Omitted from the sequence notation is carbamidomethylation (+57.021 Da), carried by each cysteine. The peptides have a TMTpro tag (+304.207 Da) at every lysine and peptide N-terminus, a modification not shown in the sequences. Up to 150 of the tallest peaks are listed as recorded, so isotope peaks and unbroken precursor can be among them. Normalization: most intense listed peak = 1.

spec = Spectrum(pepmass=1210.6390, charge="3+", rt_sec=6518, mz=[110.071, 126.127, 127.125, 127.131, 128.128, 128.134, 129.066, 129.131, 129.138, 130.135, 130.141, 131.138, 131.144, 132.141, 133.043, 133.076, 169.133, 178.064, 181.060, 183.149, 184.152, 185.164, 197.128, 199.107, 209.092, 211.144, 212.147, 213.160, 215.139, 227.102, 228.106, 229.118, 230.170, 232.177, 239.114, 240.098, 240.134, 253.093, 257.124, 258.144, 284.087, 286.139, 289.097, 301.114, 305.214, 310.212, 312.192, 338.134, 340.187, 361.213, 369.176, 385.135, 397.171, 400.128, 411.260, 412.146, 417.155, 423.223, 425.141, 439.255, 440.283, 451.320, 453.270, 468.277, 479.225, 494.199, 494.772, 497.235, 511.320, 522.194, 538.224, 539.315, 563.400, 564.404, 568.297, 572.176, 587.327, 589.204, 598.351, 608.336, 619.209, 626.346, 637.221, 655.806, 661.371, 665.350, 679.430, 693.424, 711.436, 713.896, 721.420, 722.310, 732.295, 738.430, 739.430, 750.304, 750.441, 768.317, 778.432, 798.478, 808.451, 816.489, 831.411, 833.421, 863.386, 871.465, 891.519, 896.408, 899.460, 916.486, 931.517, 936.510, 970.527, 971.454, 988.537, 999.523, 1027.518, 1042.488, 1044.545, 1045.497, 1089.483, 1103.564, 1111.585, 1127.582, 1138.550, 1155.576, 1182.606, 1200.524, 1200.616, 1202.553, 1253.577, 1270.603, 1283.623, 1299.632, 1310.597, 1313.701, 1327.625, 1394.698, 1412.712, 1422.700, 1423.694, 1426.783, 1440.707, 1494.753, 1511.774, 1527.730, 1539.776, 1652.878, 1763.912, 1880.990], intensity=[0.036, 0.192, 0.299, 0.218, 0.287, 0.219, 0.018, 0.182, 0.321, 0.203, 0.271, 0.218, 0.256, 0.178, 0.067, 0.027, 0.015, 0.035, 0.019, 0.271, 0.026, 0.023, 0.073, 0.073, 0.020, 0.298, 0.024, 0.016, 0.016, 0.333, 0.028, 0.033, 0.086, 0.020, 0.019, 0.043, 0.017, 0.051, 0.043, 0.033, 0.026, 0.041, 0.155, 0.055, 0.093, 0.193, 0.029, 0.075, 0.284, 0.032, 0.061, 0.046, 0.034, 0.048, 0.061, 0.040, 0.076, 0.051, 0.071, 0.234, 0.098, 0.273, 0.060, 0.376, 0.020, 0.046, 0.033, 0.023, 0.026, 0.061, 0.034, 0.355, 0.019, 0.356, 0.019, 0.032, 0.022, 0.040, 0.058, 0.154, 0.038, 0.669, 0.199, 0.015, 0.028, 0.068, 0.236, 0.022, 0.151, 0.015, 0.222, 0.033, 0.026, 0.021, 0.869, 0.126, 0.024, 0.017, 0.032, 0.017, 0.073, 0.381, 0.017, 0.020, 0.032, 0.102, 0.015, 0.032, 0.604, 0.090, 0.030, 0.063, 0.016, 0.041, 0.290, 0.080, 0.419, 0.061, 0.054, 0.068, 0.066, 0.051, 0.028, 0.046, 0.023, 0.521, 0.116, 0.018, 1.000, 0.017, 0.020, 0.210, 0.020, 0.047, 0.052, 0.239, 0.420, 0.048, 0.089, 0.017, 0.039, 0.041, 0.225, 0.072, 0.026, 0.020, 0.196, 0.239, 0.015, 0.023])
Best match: YASICQQN[Deamidated]GIVPIVEPEILPDGDHDLK (prob. 99%)
Calculated mass: 3628.8944 Da; Error: +0.2 ppm; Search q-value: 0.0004; Neutral mass: 3628.895 Da; Order taken from the database: P12-I13, V14-E15, P16-E17
Interpreted peaks: 451.320 -> y1, 564.404 -> y2, 679.430 -> y3, 816.489 -> y4, 931.517 -> y5, 988.537 -> y6, 494.772 -> y6²⁺, 1103.564 -> y7, 1200.616 -> y8, 1313.701 -> y9, 1426.783 -> y10, 713.896 -> y10²⁺, 1652.878 -> y12, 1880.990 -> y14, 468.277 -> b1, 539.315 -> b2, 626.346 -> b3, 739.430 -> b4, 899.460 -> b5, 1027.518 -> b6, 1155.576 -> b7, 1270.603 -> b8, 1327.625 -> b9, 1440.707 -> b10, 1539.776 -> b11, 798.478 -> y4-H2O, 970.527 -> y6-H2O, 1182.606 -> y8-H2O, 1763.912 -> y13-H2O, 608.336 -> b3-H2O, 721.420 -> b4-H2O, 1138.550 -> b7-NH3, 1253.577 -> b8-NH3, 1310.597 -> b9-NH3, 1422.700 -> b10-H2O, 1423.694 -> b10-NH3, 440.283 -> a1, 511.320 -> a2, 598.351 -> a3, 711.436 -> a4, 871.465 -> a5, 999.523 -> a6, 1127.582 -> a7, 1299.632 -> a9, 1412.712 -> a10, 1511.774 -> a11, 169.133 -> VP-CO internal, 183.149 -> PI-CO internal, 185.164 -> IV-CO internal, 197.128 -> VP internal, 199.107 -> EP-CO internal, 209.092 -> EP-H2O internal, 211.144 -> PI internal, 213.160 -> IV internal, 227.102 -> EP internal, 229.118 -> VE internal, 253.093 -> DH internal, 257.124 -> QQ internal, 286.139 -> N[Deamidated]GI internal, 289.097 -> CQ internal, 301.114 -> QN[Deamidated]G internal, 310.212 -> IVP internal, 340.187 -> PEI internal, 385.135 -> PDGD internal, 417.155 -> CQQ internal, 425.141 -> DGDH internal, 439.255 -> PIVE internal, 453.270 -> PEIL internal, 522.194 -> PDGDH internal, 637.221 -> PDGDHD internal, 665.350 -> PIVEPE internal, 110.071 -> imm H, 133.043 -> imm C(cam), 305.214 -> whole tag, 126.127 -> reporter ion, 127.125 -> reporter ion, 127.131 -> reporter ion, 128.128 -> reporter ion, 128.134 -> reporter ion, 129.131 -> reporter ion, 129.138 -> reporter ion, 130.135 -> reporter ion, 130.141 -> reporter ion, 131.138 -> reporter ion, 131.144 -> reporter ion, 132.141 -> reporter ion, 184.152 -> PI-CO internal isotope, 212.147 -> PI internal isotope, 228.106 -> EP internal isotope

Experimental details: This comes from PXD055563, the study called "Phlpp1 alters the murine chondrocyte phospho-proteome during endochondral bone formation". The sample originates from Mus musculus. Sample details: material: chondrocytes; extract: total protein (unenriched); fraction: 09. Peptides were generated by digestion with trypsin. The mass spectrometer was Orbitrap Fusion Lumos.